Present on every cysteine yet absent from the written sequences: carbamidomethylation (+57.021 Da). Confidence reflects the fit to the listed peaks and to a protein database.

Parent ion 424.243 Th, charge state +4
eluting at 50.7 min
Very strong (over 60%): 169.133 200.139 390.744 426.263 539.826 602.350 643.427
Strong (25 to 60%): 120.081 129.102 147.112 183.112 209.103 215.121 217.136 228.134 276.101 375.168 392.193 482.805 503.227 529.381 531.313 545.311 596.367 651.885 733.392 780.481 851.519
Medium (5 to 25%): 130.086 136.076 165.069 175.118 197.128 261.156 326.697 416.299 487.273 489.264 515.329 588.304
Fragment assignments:
y1: 147.11
y3: 416.30
y4: 529.38
y5: 643.43
y6: 780.48
y6(2+): 390.74
y7: 851.52
y7(2+): 426.26
y8(2+): 482.81
y9(2+): 539.83
y10(2+): 596.37
b2: 228.13
b3: 375.17
b4: 503.23
y1-18: 129.10
y1-17: 130.09
y9-17(2+): 531.31
y11-17(2+): 651.89
a2: 200.14
internal AH: 209.10
internal M(+15.99)Q: 276.10
Best candidate: NLM(+15.99)QLNLAHNILRK
Conf.: very high, 99%
PTMs: oxidation on M3
Chemical formula: C73H128N24O20S
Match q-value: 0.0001
Source protein: Prolargin (PRELP, P51888)
Protein positions: 222-235
Species: Homo sapiens
Precursor neutral mass: 1692.943 Da

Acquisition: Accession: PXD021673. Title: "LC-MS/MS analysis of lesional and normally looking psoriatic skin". Taxonomy: Homo sapiens. Recorded for this sample: material: healthy skin; clinical group: healthy volunteer. enzyme=trypsin. The spectra come from Q Exactive, and fragmentation was by HCD.